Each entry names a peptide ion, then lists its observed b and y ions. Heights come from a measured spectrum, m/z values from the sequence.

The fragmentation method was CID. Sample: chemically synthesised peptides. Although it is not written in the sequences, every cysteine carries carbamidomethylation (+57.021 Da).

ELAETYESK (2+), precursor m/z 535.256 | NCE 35
mz 234.145 abund 0.112 y2
mz 243.134 abund 0.040 b2
mz 314.153 abund 0.013 y5²⁺
mz 314.171 abund 0.013 b3
mz 363.187 abund 0.120 y3
mz 378.674 abund 0.012 y6²⁺
mz 414.193 abund 0.147 y7²⁺
mz 443.214 abund 0.020 b4
mz 470.735 abund 0.006 y8²⁺
mz 526.251 abund 0.802 y4
mz 544.261 abund 0.008 b5
mz 627.298 abund 1.000 y5
mz 707.325 abund 0.005 b6
mz 756.341 abund 0.215 y6
mz 827.378 abund 0.210 y7
mz 836.367 abund 0.015 b7
mz 923.399 abund 0.004 b8
mz 940.462 abund 0.002 y8

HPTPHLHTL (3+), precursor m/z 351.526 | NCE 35
mz 132.102 abund 0.070 y1
mz 217.113 abund 0.004 b4²⁺
mz 233.150 abund 0.232 y2
mz 235.119 abund 0.125 b2
mz 242.150 abund 0.002 y4²⁺
mz 285.643 abund 0.276 b5²⁺
mz 310.679 abund 0.027 y5²⁺
mz 336.167 abund 0.266 b3
mz 342.185 abund 0.044 b6²⁺
mz 359.206 abund 0.085 y6²⁺
mz 370.208 abund 0.040 y3
mz 409.730 abund 0.010 y7²⁺
mz 410.714 abund 0.515 b7²⁺
mz 433.219 abund 0.066 b4
mz 458.256 abund 0.551 y8²⁺
mz 461.238 abund 1.000 b8²⁺
mz 483.293 abund 0.096 y4
mz 570.278 abund 0.025 b5
mz 620.352 abund 0.021 y5
mz 683.362 abund 0.092 b6
mz 717.404 abund 0.108 y6
mz 818.452 abund 0.001 y7
mz 820.421 abund 0.001 b7

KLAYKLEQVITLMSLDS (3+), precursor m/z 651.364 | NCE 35
mz 221.077 abund 0.072 y2
mz 238.647 abund 0.002 b4²⁺
mz 242.186 abund 0.007 b2
mz 313.223 abund 0.004 b3
mz 334.161 abund 0.023 y3
mz 359.237 abund 0.005 b6²⁺
mz 421.193 abund 0.076 y4
mz 423.758 abund 0.010 b7²⁺
mz 476.287 abund 0.029 b4
mz 487.787 abund 0.015 b8²⁺
mz 537.321 abund 0.068 b9²⁺
mz 552.233 abund 0.083 y5
mz 593.863 abund 0.311 b10²⁺
mz 604.382 abund 0.009 b5
mz 644.387 abund 0.021 b11²⁺
mz 665.317 abund 0.024 y6
mz 700.929 abund 0.220 b12²⁺
mz 717.466 abund 0.020 b6
mz 766.365 abund 0.552 y7
mz 766.449 abund 0.552 b13²⁺
mz 809.965 abund 0.584 b14²⁺
mz 820.434 abund 0.006 y14²⁺
mz 846.508 abund 0.025 b7
mz 855.953 abund 0.053 y15²⁺
mz 866.508 abund 1.000 b15²⁺
mz 879.449 abund 0.019 y8
mz 912.495 abund 0.053 y16²⁺
mz 924.021 abund 0.482 b16²⁺
mz 974.567 abund 0.006 b8
mz 978.518 abund 0.006 y9
mz 1073.635 abund 0.007 b9
mz 1106.576 abund 0.003 y10
mz 1186.719 abund 0.006 b10
mz 1235.619 abund 0.001 y11

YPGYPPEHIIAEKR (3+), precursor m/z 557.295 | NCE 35
mz 175.119 abund 0.023 y1
mz 252.150 abund 0.002 y4²⁺
mz 261.123 abund 0.060 b2
mz 303.214 abund 0.107 y2
mz 308.692 abund 0.006 y5²⁺
mz 318.145 abund 0.099 b3
mz 432.257 abund 0.035 y3
mz 433.764 abund 0.061 y7²⁺
mz 471.211 abund 0.129 b8²⁺
mz 481.208 abund 0.208 b4
mz 498.285 abund 0.031 y8²⁺
mz 503.294 abund 1.000 y4
mz 527.753 abund 0.092 b9²⁺
mz 546.812 abund 0.030 y9²⁺
mz 578.261 abund 0.009 b5
mz 584.295 abund 0.026 b10²⁺
mz 595.338 abund 0.769 y10²⁺
mz 616.378 abund 0.141 y5
mz 675.314 abund 0.013 b6
mz 676.870 abund 0.079 y11²⁺
mz 684.335 abund 0.073 b12²⁺
mz 705.380 abund 0.637 y12²⁺
mz 729.462 abund 0.046 y6
mz 748.383 abund 0.022 b13²⁺
mz 753.907 abund 0.187 y13²⁺
mz 804.356 abund 0.031 b7
mz 866.521 abund 0.008 y7
mz 941.415 abund 0.032 b8
mz 995.563 abund 0.005 y8
mz 1054.499 abund 0.003 b9
mz 1092.616 abund 0.009 y9
mz 1167.583 abund 0.002 b10
mz 1189.669 abund 0.002 y10
mz 1238.620 abund 0.002 b11
mz 1367.663 abund 0.005 b12

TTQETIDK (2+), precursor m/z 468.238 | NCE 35
mz 147.113 abund 0.029 y1
mz 203.103 abund 0.279 b2
mz 262.140 abund 0.008 y2
mz 303.161 abund 0.039 y5²⁺
mz 331.161 abund 0.008 b3
mz 367.190 abund 0.314 y6²⁺
mz 375.224 abund 0.098 y3
mz 417.714 abund 0.007 y7²⁺
mz 460.204 abund 0.677 b4
mz 476.271 abund 0.010 y4
mz 561.251 abund 0.034 b5
mz 605.314 abund 0.005 y5
mz 674.336 abund 0.005 b6
mz 733.373 abund 1.000 y6
mz 789.362 abund 0.075 b7

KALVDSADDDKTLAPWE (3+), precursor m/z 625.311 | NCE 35
mz 200.139 abund 0.001 b2
mz 264.163 abund 0.001 b5²⁺
mz 313.223 abund 0.003 b3
mz 334.140 abund 0.027 y2
mz 343.198 abund 0.001 b7²⁺
mz 400.711 abund 0.001 b8²⁺
mz 412.292 abund 0.017 b4
mz 422.732 abund 0.001 y7²⁺
mz 431.193 abund 0.562 y3
mz 458.225 abund 0.006 b9²⁺
mz 480.245 abund 0.003 y8²⁺
mz 502.230 abund 0.190 y4
mz 515.738 abund 0.007 b10²⁺
mz 527.319 abund 0.011 b5
mz 537.759 abund 0.017 y9²⁺
mz 579.786 abund 0.028 b11²⁺
mz 595.272 abund 0.006 y10²⁺
mz 614.351 abund 0.029 b6
mz 615.314 abund 0.024 y5
mz 630.309 abund 0.005 b12²⁺
mz 630.791 abund 0.005 y11²⁺
mz 674.307 abund 0.002 y12²⁺
mz 685.388 abund 0.014 b7
mz 686.851 abund 0.315 b13²⁺
mz 716.361 abund 0.013 y6
mz 722.370 abund 1.000 b14²⁺
mz 770.896 abund 0.106 b15²⁺
mz 781.354 abund 0.004 y14²⁺
mz 800.415 abund 0.024 b8
mz 837.896 abund 0.005 y15²⁺
mz 844.456 abund 0.007 y7
mz 863.936 abund 0.732 b16²⁺
mz 873.415 abund 0.015 y16²⁺
mz 915.442 abund 0.006 b9
mz 959.483 abund 0.004 y8
mz 1030.469 abund 0.015 b10
mz 1074.510 abund 0.002 y9
mz 1158.564 abund 0.001 b11
mz 1189.537 abund 0.001 y10
mz 1347.606 abund 0.001 y12
mz 1372.695 abund 0.001 b13

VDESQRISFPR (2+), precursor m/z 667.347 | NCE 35
mz 215.103 abund 0.003 b2
mz 272.172 abund 0.029 y2
mz 310.182 abund 0.002 y5²⁺
mz 344.145 abund 0.003 b3
mz 358.172 abund 0.009 b6²⁺
mz 388.232 abund 0.005 y6²⁺
mz 419.240 abund 0.022 y3
mz 431.177 abund 0.004 b4
mz 452.262 abund 0.007 y7²⁺
mz 458.230 abund 0.003 b8²⁺
mz 495.778 abund 0.187 y8²⁺
mz 506.272 abund 0.041 y4
mz 559.236 abund 0.010 b5
mz 560.299 abund 1.000 y9²⁺
mz 580.291 abund 0.010 b10²⁺
mz 617.812 abund 0.028 y10²⁺
mz 619.356 abund 0.046 y5
mz 715.337 abund 0.025 b6
mz 775.457 abund 0.003 y6
mz 828.421 abund 0.009 b7
mz 903.516 abund 0.005 y7
mz 915.453 abund 0.023 b8
mz 990.548 abund 0.001 y8
mz 1062.521 abund 0.050 b9
mz 1119.591 abund 0.001 y9
mz 1159.574 abund 0.013 b10

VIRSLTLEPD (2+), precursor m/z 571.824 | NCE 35
mz 213.160 abund 0.008 b2
mz 231.098 abund 0.576 y2
mz 285.192 abund 0.001 b5²⁺
mz 335.716 abund 0.001 b6²⁺
mz 360.140 abund 0.049 y3
mz 369.261 abund 0.023 b3
mz 392.258 abund 0.001 b7²⁺
mz 456.293 abund 0.031 b4
mz 456.779 abund 0.031 b8²⁺
mz 465.748 abund 0.002 y8²⁺
mz 473.224 abund 0.011 y4
mz 505.306 abund 0.062 b9²⁺
mz 522.290 abund 0.003 y9²⁺
mz 569.377 abund 0.001 b5
mz 670.425 abund 0.037 b6
mz 687.356 abund 0.002 y6
mz 774.388 abund 0.011 y7
mz 783.509 abund 0.161 b7
mz 912.551 abund 1.000 b8
mz 930.489 abund 0.017 y8
mz 1009.604 abund 0.001 b9
mz 1043.573 abund 0.002 y9

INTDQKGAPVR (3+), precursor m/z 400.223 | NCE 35
mz 137.597 abund 0.001 y2²⁺
mz 175.119 abund 0.035 y1
mz 186.124 abund 0.085 y3²⁺
mz 221.642 abund 0.005 y4²⁺
mz 228.134 abund 0.239 b2
mz 250.153 abund 0.030 y5²⁺
mz 274.187 abund 0.026 y2
mz 314.200 abund 0.052 y6²⁺
mz 329.182 abund 0.093 b3
mz 350.685 abund 0.023 b6²⁺
mz 371.240 abund 0.354 y3
mz 378.230 abund 0.973 y7²⁺
mz 414.714 abund 0.050 b8²⁺
mz 435.743 abund 0.084 y8²⁺
mz 442.277 abund 0.071 y4
mz 444.209 abund 0.289 b4
mz 486.267 abund 1.000 y9²⁺
mz 499.299 abund 0.193 y5
mz 512.775 abund 0.012 b10²⁺
mz 543.289 abund 0.813 y10²⁺
mz 572.267 abund 0.060 b5
mz 627.394 abund 0.011 y6
mz 700.362 abund 0.014 b6
mz 755.452 abund 0.012 y7
mz 757.384 abund 0.006 b7
mz 828.421 abund 0.013 b8
mz 870.479 abund 0.002 y8
mz 925.474 abund 0.005 b9

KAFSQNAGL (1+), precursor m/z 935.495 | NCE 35
mz 347.208 abund 0.038 b3
mz 374.203 abund 0.029 y4
mz 434.240 abund 0.057 b4
mz 502.262 abund 0.051 y5
mz 562.298 abund 0.218 b5
mz 589.294 abund 0.116 y6
mz 676.341 abund 0.262 b6
mz 736.362 abund 0.134 y7
mz 747.378 abund 1.000 b7
mz 804.400 abund 0.375 b8
mz 807.400 abund 0.117 y8

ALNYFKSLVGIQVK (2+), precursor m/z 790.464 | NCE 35
mz 246.181 abund 0.048 y2
mz 299.171 abund 0.186 b3
mz 374.240 abund 0.110 y3
mz 412.719 abund 0.003 b7²⁺
mz 462.235 abund 0.140 b4
mz 469.261 abund 0.011 b8²⁺
mz 486.316 abund 0.019 y9²⁺
mz 487.324 abund 0.072 y4
mz 518.795 abund 0.009 b9²⁺
mz 544.345 abund 0.574 y5
mz 547.306 abund 0.036 b10²⁺
mz 559.850 abund 0.031 y10²⁺
mz 603.848 abund 0.031 b11²⁺
mz 609.303 abund 0.201 b5
mz 641.382 abund 0.165 y11²⁺
mz 643.414 abund 0.396 y6
mz 667.877 abund 0.049 b12²⁺
mz 698.403 abund 0.462 y12²⁺
mz 717.411 abund 0.044 b13²⁺
mz 737.398 abund 0.089 b6
mz 754.945 abund 0.056 y13²⁺
mz 756.498 abund 0.267 y7
mz 824.430 abund 0.080 b7
mz 843.530 abund 1.000 y8
mz 937.514 abund 0.147 b8
mz 971.625 abund 0.648 y9
mz 1036.583 abund 0.340 b9
mz 1093.604 abund 0.159 b10
mz 1118.693 abund 0.557 y10
mz 1206.688 abund 0.242 b11
mz 1281.757 abund 0.137 y11
mz 1334.747 abund 0.126 b12
mz 1395.799 abund 0.051 y12
mz 1433.815 abund 0.101 b13

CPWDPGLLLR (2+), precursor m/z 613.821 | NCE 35
mz 175.119 abund 0.008 y1
mz 258.091 abund 0.041 b2
mz 286.200 abund 0.008 y5²⁺
mz 288.203 abund 0.034 y2
mz 334.726 abund 0.056 y6²⁺
mz 392.240 abund 0.004 y7²⁺
mz 401.287 abund 0.092 y3
mz 444.170 abund 0.122 b3
mz 485.279 abund 0.042 y8²⁺
mz 514.371 abund 0.025 y4
mz 533.806 abund 0.099 y9²⁺
mz 559.197 abund 0.412 b4
mz 571.393 abund 0.062 y5
mz 656.250 abund 0.004 b5
mz 668.445 abund 1.000 y6
mz 713.271 abund 0.008 b6
mz 783.472 abund 0.177 y7
mz 826.355 abund 0.026 b7
mz 939.439 abund 0.021 b8
mz 969.552 abund 0.169 y8
mz 1052.523 abund 0.044 b9
mz 1066.604 abund 0.009 y9

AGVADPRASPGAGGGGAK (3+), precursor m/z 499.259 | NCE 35
mz 147.113 abund 0.001 y1
mz 195.111 abund 0.001 y5²⁺
mz 228.134 abund 0.088 b3
mz 259.140 abund 0.001 y7²⁺
mz 275.171 abund 0.001 y3
mz 299.171 abund 0.048 b4
mz 332.193 abund 0.001 y4
mz 334.180 abund 0.002 b7²⁺
mz 336.177 abund 0.153 y9²⁺
mz 379.693 abund 0.011 y10²⁺
mz 389.214 abund 0.007 y5
mz 413.214 abund 0.055 b9²⁺
mz 414.198 abund 0.216 b5
mz 415.212 abund 0.037 y11²⁺
mz 446.236 abund 0.034 y6
mz 461.741 abund 0.009 b10²⁺
mz 490.251 abund 0.046 b11²⁺
mz 493.262 abund 0.044 y12²⁺
mz 511.251 abund 0.002 b6
mz 517.273 abund 0.008 y7
mz 525.770 abund 0.031 b12²⁺
mz 541.789 abund 1.000 y13²⁺
mz 554.281 abund 0.010 b13²⁺
mz 574.294 abund 0.023 y8
mz 582.791 abund 0.004 b14²⁺
mz 599.302 abund 0.326 y14²⁺
mz 611.302 abund 0.003 b15²⁺
mz 634.821 abund 0.590 y15²⁺
mz 639.813 abund 0.004 b16²⁺
mz 667.352 abund 0.003 b7
mz 671.347 abund 0.055 y9
mz 684.355 abund 0.121 y16²⁺
mz 712.866 abund 0.088 y17²⁺
mz 738.389 abund 0.006 b8
mz 758.379 abund 0.001 y10
mz 825.421 abund 0.059 b9
mz 829.416 abund 0.003 y11
mz 979.496 abund 0.001 b11